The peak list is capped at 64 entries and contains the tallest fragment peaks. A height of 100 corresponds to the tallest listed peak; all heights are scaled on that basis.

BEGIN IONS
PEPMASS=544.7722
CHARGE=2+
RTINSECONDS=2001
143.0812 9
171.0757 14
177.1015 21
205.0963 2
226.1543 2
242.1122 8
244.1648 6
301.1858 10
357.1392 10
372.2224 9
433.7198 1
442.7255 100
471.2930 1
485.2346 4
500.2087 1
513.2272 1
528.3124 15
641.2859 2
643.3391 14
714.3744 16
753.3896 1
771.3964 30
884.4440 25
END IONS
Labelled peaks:
442.7255	y10 2+
884.4440	y10
177.1015	a2
528.3124	y6
643.3391	y7
301.1858	y3
357.1392	int(PGSD)
372.2224	y4
242.1122	int(PGS)
244.1648	y2
226.1543	y2-H2O
205.0963	b2
513.2272	int(PGSDGV)
433.7198	y10-H2O 2+
471.2930	y5
Proposed peptide: GFPGSDGVAGPK
How sure: 99%
PTMs: none | Monoisotopic mass: 1087.5298 Da | Precursor error: +0.0 ppm | Neutral mass: 1087.530 Da | Residues the ladder does not order: G1-F2, P3-S5, P11-K12

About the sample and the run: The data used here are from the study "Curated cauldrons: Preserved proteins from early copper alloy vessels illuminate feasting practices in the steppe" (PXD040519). The sample under study is from Ovis aries. Recorded for this sample: material: food residue from copper-alloy cauldron; setting: archaeological burial context; site: Maykop kurgan cauldron. Digestion protease: trypsin. Instrument of acquisition: Q Exactive.